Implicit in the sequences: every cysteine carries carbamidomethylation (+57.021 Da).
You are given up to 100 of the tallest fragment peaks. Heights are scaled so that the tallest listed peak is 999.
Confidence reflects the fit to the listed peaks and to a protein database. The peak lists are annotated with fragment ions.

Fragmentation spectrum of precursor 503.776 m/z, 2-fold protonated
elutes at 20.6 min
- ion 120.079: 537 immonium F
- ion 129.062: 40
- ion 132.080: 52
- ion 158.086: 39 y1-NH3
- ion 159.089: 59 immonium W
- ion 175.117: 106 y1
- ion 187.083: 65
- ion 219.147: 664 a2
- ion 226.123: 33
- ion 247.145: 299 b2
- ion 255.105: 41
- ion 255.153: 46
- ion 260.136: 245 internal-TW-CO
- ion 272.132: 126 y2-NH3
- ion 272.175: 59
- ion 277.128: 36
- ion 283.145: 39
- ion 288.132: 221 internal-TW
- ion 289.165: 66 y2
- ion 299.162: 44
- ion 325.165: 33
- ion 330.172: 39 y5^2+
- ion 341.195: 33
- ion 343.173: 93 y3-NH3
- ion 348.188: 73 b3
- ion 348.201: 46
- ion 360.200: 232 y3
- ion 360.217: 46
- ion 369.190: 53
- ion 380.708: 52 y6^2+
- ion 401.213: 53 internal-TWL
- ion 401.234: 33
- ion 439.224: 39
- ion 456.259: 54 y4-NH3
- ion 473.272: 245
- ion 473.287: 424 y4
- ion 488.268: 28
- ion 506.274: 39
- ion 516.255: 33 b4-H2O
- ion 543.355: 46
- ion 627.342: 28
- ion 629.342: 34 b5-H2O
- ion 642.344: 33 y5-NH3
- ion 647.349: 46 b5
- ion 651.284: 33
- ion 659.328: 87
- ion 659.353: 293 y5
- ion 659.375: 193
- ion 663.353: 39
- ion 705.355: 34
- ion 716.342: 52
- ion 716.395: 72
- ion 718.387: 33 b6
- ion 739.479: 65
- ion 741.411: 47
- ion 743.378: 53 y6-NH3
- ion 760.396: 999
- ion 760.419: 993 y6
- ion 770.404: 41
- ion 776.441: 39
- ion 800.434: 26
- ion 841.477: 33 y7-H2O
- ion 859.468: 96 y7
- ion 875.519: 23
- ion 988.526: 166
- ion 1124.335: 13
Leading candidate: FVTWLANR
Match probability: 99%
Theoretical neutral mass: 1005.5396 Da | Matched intensity: 62% | Bond coverage: 7 of 7 | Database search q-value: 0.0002 | Observed mass: 1005.537 Da | Order not shown by the fragments: none

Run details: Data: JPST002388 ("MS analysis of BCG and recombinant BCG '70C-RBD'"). Recorded for this sample: organism: Mycobacterium bovis BCG; medium: Sauton medium; extract: SDS-PAGE gel band, in-gel trypsin digest. The proteins underwent trypsin digestion. Analysis was carried out on TripleTOF 5600.